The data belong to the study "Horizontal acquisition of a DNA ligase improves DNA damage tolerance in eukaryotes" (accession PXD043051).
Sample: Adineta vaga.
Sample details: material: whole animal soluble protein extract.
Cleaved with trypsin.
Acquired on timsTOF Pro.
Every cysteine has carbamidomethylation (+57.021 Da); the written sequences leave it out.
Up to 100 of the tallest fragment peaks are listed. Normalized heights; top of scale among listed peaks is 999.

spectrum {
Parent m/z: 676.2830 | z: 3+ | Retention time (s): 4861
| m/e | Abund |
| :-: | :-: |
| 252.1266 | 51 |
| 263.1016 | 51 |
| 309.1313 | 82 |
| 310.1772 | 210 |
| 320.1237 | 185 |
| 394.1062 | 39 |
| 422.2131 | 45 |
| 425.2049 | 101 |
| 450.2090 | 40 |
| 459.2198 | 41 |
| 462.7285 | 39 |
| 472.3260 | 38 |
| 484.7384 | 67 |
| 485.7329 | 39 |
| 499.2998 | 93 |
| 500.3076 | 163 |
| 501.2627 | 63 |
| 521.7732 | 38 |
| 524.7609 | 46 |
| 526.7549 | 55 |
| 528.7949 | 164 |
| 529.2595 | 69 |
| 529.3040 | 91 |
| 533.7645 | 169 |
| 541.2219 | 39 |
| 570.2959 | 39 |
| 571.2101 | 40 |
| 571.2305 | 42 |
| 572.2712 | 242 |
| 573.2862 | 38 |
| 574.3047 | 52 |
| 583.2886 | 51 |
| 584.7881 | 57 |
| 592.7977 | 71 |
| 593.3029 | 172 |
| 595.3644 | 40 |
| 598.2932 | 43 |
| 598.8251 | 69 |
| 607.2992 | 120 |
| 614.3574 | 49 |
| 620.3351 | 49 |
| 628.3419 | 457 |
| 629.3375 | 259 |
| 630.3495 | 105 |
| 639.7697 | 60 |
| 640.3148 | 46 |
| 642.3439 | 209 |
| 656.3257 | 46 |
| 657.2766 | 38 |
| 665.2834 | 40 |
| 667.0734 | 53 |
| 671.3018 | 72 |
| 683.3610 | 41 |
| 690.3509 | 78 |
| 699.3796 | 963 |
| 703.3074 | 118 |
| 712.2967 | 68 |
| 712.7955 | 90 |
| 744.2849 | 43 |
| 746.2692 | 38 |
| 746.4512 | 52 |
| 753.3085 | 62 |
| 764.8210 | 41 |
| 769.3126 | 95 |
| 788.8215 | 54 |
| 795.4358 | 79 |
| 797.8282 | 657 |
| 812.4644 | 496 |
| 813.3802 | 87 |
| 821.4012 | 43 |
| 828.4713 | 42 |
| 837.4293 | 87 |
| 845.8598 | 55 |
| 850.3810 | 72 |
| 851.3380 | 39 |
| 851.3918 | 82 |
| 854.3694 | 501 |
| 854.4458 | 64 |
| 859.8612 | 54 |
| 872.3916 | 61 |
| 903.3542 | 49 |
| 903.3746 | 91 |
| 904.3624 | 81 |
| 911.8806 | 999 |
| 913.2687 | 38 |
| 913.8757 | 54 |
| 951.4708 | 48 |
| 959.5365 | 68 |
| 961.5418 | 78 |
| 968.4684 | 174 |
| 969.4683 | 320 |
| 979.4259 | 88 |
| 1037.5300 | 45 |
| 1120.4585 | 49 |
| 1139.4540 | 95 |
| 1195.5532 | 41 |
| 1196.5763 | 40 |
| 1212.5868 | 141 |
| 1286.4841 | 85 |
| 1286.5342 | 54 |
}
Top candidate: GFDIGNHFCEFMFDYK
Probability: 99%
Other contenders: nothing close
Chemical formula: C94H123N21O26S2
Calculated mass: 2025.8390 Da
Mass error: -5.8 ppm
Cleavages seen: 14 of 15
Precursor neutral mass: 2025.827 Da
Stretches of unproven order: Y15-K16
Peaks accounted for:
| m/z | ion |
|---|---|
| 309.13 | internal GNH |
| 310.18 | y2 |
| 320.12 | b3 |
| 422.21 | internal IGNH |
| 425.20 | y3 |
| 572.27 | y4 |
| 657.28 | y15 3+ |
| 703.31 | y5 |
| 712.30 | y10 2+ |
| 712.80 | y10 2+ isotope |
| 769.31 | y11 2+ |
| 788.82 | y12-H2O 2+ |
| 797.83 | y12 2+ |
| 845.86 | y13-NH3 2+ |
| 850.38 | y6 |
| 854.37 | y13 2+ |
| 903.37 | y14-NH3 2+ |
| 911.88 | y14 2+ |
| 979.43 | y7 |
| 1139.45 | y8 |
| 1286.53 | y9 |